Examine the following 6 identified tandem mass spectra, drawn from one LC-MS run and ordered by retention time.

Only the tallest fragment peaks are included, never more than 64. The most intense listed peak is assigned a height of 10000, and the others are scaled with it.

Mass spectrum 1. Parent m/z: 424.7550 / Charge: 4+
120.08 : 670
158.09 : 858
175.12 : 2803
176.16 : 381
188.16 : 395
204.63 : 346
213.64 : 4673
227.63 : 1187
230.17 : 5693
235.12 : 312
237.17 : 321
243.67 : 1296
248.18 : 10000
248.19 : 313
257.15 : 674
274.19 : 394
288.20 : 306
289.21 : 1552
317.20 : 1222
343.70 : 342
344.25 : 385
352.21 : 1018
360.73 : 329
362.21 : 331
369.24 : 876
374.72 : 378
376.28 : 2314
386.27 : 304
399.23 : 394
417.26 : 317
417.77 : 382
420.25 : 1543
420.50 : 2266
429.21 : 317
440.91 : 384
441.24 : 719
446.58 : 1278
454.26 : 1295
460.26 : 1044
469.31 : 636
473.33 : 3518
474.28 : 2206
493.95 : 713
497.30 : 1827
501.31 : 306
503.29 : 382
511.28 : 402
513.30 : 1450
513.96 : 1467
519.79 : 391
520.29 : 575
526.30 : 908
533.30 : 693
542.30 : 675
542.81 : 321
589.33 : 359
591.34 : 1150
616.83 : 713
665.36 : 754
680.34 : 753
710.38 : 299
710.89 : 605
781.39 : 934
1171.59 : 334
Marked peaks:
ion	m/z
y1 +K[TMT6plex]	376.28
y2 +P	473.33
y2 2+	237.17
y5 2+ +GFR	417.26
y6 2+ +N	474.28
y7 2+ +H	542.81
y7 3+	362.21
y8 2+ +P	591.34
b1 +[TMT6plex]-R	386.27
b4 2+ +QPH	374.72
b6 2+ +NG	460.26
b2-NH3	497.30
p-NH3 4+	420.25
immonium F	120.08
cleaved tag	230.17
y5 2+ isotope	417.77
p-NH3 4+ isotope	420.50
Call: [TMT6plex]-RQPHNGFRPK[TMT6plex] picked at isotope +1
Estimated confidence: 99%
Not ruled out: none close
Taxon: Homo sapiens

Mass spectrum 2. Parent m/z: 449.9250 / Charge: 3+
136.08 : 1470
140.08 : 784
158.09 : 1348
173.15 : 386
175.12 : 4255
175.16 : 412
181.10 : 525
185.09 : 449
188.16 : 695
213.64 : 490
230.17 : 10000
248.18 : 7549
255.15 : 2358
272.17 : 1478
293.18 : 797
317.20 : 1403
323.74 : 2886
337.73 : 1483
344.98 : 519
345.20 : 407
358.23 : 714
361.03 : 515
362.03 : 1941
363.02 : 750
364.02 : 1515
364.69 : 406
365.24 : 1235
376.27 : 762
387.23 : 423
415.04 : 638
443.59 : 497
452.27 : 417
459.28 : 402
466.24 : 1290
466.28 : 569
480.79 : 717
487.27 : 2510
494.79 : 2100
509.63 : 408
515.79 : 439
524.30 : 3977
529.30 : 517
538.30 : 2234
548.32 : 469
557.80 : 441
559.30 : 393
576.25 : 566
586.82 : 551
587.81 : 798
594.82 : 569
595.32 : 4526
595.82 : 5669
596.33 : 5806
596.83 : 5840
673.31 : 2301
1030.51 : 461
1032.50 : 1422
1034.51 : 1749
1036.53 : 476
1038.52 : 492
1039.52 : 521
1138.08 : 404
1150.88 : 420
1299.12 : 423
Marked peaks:
ion	m/z
y1 +R	175.12
y2 +P	272.17
y5 +C[Carbamidomethyl]GS	576.25
y6 +P	673.31
y7 2+ +K[TMT6plex]	515.79
b1 +[TMT6plex]-S	317.20
b2 2+ +K[TMT6plex]	337.73
b4 2+ +PC[Carbamidomethyl]	466.28
b5 2+ +G	494.79
b6 2+ +S	538.30
b7 2+ +P	586.82
y1-NH3	158.09
y2-NH3	255.15
b6-H2O 2+	529.30
p-H2O 3+	443.59
cleaved tag	230.17
Call: [TMT6plex]-SK[TMT6plex]PC[Carbamidomethyl]GSPR picked at isotope +1
Estimated confidence: 99%
Not ruled out: none close
Taxon: Homo sapiens

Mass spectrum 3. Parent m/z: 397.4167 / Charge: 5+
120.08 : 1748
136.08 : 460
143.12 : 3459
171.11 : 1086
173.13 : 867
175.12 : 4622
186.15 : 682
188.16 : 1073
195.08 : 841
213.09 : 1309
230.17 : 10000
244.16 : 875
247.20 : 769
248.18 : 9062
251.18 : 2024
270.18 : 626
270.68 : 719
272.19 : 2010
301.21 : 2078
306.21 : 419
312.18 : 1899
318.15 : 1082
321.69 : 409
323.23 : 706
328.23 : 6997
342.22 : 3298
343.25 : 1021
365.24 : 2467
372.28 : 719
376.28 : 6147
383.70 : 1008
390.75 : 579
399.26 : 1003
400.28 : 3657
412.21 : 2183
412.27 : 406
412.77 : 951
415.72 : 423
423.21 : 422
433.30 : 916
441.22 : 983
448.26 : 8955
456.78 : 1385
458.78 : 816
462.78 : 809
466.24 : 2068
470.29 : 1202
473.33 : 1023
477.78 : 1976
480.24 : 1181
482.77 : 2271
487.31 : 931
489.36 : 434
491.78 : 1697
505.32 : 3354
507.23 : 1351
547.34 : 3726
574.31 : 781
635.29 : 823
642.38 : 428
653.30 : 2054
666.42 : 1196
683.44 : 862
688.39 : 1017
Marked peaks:
ion	m/z
y1 +R	175.12
y2 +H	312.18
y3 +E	441.22
b2 2+ +[TMT6plex]-RT	244.16
b4 +PV	683.44
b4 2+	342.22
b5 2+ +P	390.75
b6 2+ +D	448.26
b7 2+ +S	491.78
y3-H2O	423.21
y5-CH4SO	653.30
b2-NH3	470.29
b4-NH3	666.42
b7-H2O 2+	482.77
cleaved tag	230.17
Call: [TMT6plex]-RTPVPDSLGLEM[Oxidation]EHR picked at isotope +1
Estimated confidence: 90%
Not ruled out: none close
Taxon: Homo sapiens

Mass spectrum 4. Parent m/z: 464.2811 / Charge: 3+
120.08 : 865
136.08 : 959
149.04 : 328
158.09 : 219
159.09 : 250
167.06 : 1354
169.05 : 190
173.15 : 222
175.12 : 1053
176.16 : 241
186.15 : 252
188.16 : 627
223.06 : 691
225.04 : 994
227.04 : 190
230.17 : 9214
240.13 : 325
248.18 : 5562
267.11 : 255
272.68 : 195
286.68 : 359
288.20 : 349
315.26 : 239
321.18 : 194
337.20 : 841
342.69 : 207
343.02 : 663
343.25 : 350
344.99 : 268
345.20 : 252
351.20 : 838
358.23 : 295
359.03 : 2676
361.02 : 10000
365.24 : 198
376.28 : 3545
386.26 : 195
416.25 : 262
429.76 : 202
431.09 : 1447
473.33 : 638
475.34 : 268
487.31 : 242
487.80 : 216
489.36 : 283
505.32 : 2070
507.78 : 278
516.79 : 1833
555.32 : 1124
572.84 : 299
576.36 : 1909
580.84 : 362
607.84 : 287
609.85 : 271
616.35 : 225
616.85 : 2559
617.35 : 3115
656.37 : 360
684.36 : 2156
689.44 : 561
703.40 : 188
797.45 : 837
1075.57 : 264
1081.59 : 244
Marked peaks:
ion	m/z
y1 +K[TMT6plex]	376.28
y2 +E	505.32
y3 +A	576.36
y4 +L	689.44
y6 2+ +RE	487.80
b1 +[TMT6plex]-W	416.25
b2 2+ +R	286.68
b3 2+ +E	351.20
b6 2+ +LAE	507.78
y2-H2O	487.31
b2-NH3	555.32
b3-NH3	684.36
b3-NH3 2+	342.69
b4-NH3	797.45
immonium W	159.09
cleaved tag	230.17
Call: [TMT6plex]-WRELAEK[TMT6plex] picked at isotope +1
Estimated confidence: 99%
Not ruled out: none close

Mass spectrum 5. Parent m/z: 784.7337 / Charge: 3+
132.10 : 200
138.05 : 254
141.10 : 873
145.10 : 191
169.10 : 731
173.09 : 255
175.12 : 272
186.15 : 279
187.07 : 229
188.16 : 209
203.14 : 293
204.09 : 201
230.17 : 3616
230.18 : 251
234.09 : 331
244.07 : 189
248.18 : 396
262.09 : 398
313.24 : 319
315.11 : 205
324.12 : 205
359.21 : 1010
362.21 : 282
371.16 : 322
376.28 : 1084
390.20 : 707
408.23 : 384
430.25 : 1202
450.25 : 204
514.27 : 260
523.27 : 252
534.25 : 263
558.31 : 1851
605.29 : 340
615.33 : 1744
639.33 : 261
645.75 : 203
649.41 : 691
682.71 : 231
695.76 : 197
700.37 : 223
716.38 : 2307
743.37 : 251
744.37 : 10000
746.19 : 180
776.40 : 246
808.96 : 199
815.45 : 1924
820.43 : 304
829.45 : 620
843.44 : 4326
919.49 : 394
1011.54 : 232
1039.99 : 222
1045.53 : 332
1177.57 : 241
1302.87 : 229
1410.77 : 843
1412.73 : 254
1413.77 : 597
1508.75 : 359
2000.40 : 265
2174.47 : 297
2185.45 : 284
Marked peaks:
ion	m/z
y1 +L	132.10
y2 +A	203.14
y12	1508.75
b1 +[TMT6plex]-E	359.21
b2 +A	430.25
b3 +Q	558.31
b4 +G	615.33
b5 +E	744.37
b6 +V	843.44
b8 +PA	1011.54
b12 2+	829.45
a5	716.38
a6	815.45
int(PA-CO)	141.10
int(TA-CO)	145.10
int(PA)	169.10
int(TA)	173.09
int(GE)	187.07
int(C[Carbamidomethyl]T-CO)	234.09
int(C[Carbamidomethyl]T-H2O)	244.07
int(C[Carbamidomethyl]T)	262.09
int(PASD)	371.16
cleaved tag	230.17
Call: [TMT6plex]-EAQGEVPASDSK[TMT6plex]TEC[Carbamidomethyl]TAL picked at isotope +1
Estimated confidence: 99%
Not ruled out: none close
Taxon: Homo sapiens

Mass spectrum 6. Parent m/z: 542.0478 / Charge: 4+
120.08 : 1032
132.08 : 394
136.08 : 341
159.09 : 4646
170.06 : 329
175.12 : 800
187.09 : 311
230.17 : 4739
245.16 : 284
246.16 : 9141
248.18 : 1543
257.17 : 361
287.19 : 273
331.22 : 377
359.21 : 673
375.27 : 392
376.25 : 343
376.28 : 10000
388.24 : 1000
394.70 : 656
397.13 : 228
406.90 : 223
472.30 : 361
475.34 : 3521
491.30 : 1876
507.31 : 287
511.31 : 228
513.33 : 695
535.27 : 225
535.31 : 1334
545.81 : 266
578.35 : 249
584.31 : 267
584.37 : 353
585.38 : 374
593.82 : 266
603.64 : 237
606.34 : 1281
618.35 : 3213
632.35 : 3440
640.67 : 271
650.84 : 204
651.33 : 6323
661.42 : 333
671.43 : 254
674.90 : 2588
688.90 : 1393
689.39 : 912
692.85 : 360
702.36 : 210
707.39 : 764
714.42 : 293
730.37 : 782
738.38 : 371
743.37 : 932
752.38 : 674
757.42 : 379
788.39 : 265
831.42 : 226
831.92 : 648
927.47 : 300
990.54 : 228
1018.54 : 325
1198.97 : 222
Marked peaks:
ion	m/z
y1 +K[TMT6plex]	376.28
y2 +V	475.34
y3 +W	661.42
y3 2+	331.22
b1 +[TMT6plex]-E	359.21
b2 +L	472.30
b3 +I	585.38
b4 +E	714.42
b8 2+	593.82
b9 2+ +D	651.33
b11 2+ +TT	752.38
b10-H2O 2+	692.85
b11-H2O 2+	743.37
immonium W	159.09
cleaved tag	230.17
Call: [TMT6plex]-ELIENSRDDTTWVK[TMT6plex] picked at isotope +1
Estimated confidence: 99%
Not ruled out: none close
Taxon: Homo sapiens

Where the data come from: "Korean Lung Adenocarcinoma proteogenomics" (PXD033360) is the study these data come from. Sample origin: Homo sapiens. The sample: material: lung tissue; clinical group: never-smoker lung adenocarcinoma without EGFR or ALK alteration; extract: tryptic peptides, high-pH reversed-phase fraction, global proteome; fraction: 8. The digestion used trypsin. Fragmentation: HCD; instrument: Q Exactive.